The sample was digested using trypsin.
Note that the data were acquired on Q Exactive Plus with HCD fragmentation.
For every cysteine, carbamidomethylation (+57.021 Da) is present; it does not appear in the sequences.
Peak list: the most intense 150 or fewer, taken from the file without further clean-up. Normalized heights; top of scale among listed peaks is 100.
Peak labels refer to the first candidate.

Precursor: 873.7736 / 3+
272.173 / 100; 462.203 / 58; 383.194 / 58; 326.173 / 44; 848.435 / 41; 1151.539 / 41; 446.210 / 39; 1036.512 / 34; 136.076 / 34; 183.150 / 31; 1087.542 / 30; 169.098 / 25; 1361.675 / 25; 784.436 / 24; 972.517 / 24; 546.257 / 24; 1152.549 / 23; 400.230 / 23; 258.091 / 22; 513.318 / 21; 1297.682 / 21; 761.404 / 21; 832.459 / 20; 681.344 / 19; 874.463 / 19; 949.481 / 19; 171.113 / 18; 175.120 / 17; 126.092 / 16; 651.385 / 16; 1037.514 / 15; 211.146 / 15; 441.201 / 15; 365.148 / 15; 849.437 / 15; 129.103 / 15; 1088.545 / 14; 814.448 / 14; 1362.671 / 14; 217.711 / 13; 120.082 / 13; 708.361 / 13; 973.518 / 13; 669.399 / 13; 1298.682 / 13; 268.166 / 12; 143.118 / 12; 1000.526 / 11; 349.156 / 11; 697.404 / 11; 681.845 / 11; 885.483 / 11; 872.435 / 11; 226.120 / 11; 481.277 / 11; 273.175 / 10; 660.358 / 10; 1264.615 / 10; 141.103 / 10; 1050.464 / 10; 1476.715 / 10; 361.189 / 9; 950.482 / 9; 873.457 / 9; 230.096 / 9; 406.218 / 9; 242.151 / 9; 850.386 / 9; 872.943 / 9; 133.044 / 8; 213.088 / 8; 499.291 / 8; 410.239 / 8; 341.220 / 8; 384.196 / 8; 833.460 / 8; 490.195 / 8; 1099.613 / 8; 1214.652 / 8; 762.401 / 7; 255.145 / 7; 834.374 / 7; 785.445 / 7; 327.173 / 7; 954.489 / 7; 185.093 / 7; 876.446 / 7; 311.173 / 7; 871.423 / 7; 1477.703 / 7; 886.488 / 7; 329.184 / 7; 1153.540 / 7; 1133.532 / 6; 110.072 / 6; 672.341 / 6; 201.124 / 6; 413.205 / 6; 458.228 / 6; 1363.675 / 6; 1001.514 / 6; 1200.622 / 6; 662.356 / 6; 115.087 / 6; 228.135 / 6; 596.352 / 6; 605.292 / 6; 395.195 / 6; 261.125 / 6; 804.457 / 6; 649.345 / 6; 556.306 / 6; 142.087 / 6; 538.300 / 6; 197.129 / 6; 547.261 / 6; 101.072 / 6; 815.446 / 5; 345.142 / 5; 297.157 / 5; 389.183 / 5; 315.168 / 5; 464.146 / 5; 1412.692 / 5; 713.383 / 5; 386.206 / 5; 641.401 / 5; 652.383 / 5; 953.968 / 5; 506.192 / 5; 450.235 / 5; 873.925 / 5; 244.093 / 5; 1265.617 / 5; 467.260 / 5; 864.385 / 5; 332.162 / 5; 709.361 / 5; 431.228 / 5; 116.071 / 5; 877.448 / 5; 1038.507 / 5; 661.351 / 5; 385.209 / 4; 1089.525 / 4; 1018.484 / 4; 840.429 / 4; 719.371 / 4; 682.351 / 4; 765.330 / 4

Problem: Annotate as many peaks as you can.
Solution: 272.173 y2, 383.194 internal PAVD, 326.173 internal DPL, 848.435 y7, 1151.539 y10, 1036.512 y9, 136.076 Y immonium, 1087.542 y10-CH4SO, 1361.675 y12, 784.436 y7-CH4SO, 972.517 y9-CH4SO, 1152.549 y10 M+1, 400.230 y3, 513.318 y4, 1297.682 y12-CH4SO, 761.404 y6, 681.344 y12++, 949.481 y8, 171.113 b2, 175.120 y1, 1037.514 y9 M+1, 441.201 internal DPLD, 849.437 y7 M+1, 1088.545 y10-CH4SO M+1, 1362.671 y12 M+1, 973.518 y9-CH4SO M+1, 1298.682 y12-CH4SO M+1, 268.166 internal PAV, 143.118 a2, 697.404 y6-CH4SO, 681.845 y12++ M+1, 885.483 y8-CH4SO, 273.175 y2 M+1, 660.358 y5, 1264.615 y11, 1476.715 y13, 950.482 y8 M+1, 242.151 b3, 384.196 internal PAVD M+1, 762.401 y6 M+1, 255.145 y2-NH3, 785.445 y7-CH4SO M+1, 327.173 internal DPL M+1, 876.446 b8, 311.173 b4-H2O, 1477.703 y13 M+1, 886.488 y8-CH4SO M+1, 329.184 b4, 1153.540 y10 M+2, 1133.532 y10-H2O, 672.341 y12-H2O++, 413.205 internal PLDS, 1363.675 y12 M+2, 1001.514 y18-H2O++, 1200.622 y11-CH4SO, 596.352 y5-CH4SO, 649.345 y12-CH4SO++, 101.072 Q immonium, 389.183 internal M[Oxidation]LQ, 1412.692 y13-CH4SO, 713.383 b7, 953.968 y17++, 1265.617 y11 M+1, 332.162 internal YPA, 431.228 internal GIYP, 877.448 b8 M+1, 1038.507 y9 M+2, 661.351 y5 M+1, 385.209 internal K[Malonyl]GI, 682.351 y12++ M+2

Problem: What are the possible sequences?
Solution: GLASK[Malonyl]GIYPAVDPLDSTSTM[Oxidation]LQPR
Confidence: 99%

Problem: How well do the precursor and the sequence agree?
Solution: Expected m/z 873.7705; deviation +3.5 ppm.

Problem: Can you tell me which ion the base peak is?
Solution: The peak at m/z 272.173 is the ion y2, which here means the last 2 residues (PR), charge 1+.

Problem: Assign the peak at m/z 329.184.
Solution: Peak m/z 329.184 -> b4: the first 4 residues (GLAS), charge 1+.